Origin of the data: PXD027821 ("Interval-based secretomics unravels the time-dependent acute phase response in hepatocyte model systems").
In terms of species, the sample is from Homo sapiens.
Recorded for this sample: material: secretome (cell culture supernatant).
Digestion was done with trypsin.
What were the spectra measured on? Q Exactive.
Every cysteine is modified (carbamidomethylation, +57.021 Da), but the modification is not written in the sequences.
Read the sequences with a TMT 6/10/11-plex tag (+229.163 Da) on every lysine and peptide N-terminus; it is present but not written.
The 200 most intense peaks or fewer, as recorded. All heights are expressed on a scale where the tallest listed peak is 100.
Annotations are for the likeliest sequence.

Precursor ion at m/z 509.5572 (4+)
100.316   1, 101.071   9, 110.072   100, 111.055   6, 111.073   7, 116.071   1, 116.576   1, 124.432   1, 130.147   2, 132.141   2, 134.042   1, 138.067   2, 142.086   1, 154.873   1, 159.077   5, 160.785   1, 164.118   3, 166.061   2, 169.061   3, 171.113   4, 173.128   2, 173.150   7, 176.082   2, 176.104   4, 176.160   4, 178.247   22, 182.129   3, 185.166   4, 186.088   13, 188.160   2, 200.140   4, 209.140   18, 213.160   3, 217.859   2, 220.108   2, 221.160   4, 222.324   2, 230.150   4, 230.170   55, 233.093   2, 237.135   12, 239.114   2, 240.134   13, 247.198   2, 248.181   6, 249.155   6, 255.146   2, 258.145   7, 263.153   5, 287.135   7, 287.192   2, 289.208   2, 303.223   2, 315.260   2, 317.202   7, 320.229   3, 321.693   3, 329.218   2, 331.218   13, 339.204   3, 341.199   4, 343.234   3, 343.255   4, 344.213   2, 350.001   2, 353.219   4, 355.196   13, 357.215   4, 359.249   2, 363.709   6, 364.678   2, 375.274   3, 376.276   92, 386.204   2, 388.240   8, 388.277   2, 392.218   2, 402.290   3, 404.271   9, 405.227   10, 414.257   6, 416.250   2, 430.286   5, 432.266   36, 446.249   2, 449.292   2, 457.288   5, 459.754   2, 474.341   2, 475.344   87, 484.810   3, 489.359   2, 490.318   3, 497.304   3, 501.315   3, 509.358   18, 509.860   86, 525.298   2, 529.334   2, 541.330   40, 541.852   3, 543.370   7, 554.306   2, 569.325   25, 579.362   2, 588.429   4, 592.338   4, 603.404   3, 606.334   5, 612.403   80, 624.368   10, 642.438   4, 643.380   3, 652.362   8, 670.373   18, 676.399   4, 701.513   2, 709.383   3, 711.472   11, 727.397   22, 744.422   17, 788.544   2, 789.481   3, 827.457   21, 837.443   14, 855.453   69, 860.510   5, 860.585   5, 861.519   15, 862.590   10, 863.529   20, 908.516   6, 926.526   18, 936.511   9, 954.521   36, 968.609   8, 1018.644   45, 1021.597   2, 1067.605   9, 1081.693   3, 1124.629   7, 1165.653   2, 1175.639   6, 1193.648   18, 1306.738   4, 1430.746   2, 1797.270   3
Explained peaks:
m/z 101.071: Q immonium
m/z 110.072: H immonium
m/z 111.073: H immonium isotope
m/z 130.147: tag reporter
m/z 159.077: int. TG
m/z 171.113: int. LG
m/z 185.166: int. VL-CO
m/z 186.088: int. GQ
m/z 209.140: int. VH-CO
m/z 213.160: int. VL
m/z 230.170: whole tag
m/z 237.135: int. VH
m/z 239.114: int. TH
m/z 240.134: int. LGS-H2O
m/z 258.145: int. LGS
m/z 287.135: int. TGQ
m/z 303.223: a1
m/z 331.218: b1
m/z 355.196: b5-H2O^2
m/z 357.215: int. VLGS
m/z 359.249: y1-NH3
m/z 376.276: y1
m/z 386.204: int. TGQV
m/z 404.271: a2
m/z 414.257: b2-H2O
m/z 432.266: b2
m/z 475.344: y2
m/z 484.810: y7^2
m/z 525.298: b8-H2O^2
m/z 541.330: a3
m/z 554.306: b9-NH3^2
m/z 569.325: b3
m/z 606.334: b10^2
m/z 612.403: y3
m/z 652.362: b4-H2O
m/z 670.373: b4
m/z 709.383: b5-H2O
m/z 711.472: y4
m/z 727.397: b5
m/z 827.457: a6
m/z 837.443: b6-H2O
m/z 855.453: b6
m/z 926.526: a7
m/z 936.511: b7-H2O
m/z 954.521: b7
m/z 968.609: y7
m/z 1067.605: b8
m/z 1081.693: y8
m/z 1124.629: b9
m/z 1193.648: b10-H2O
m/z 1306.738: b11-H2O
Peptide call: TTHTGQVLGSLVHVK
How sure: secure, 99%
Chemical formula: C85[13C]8H157N23[15N]2O25; Precursor error: +0.3 ppm; Share of listed intensity explained: 65%; Protein: Cocaine esterase (CES2, O00748); Protein positions: 35-49; Stretches of unproven order: none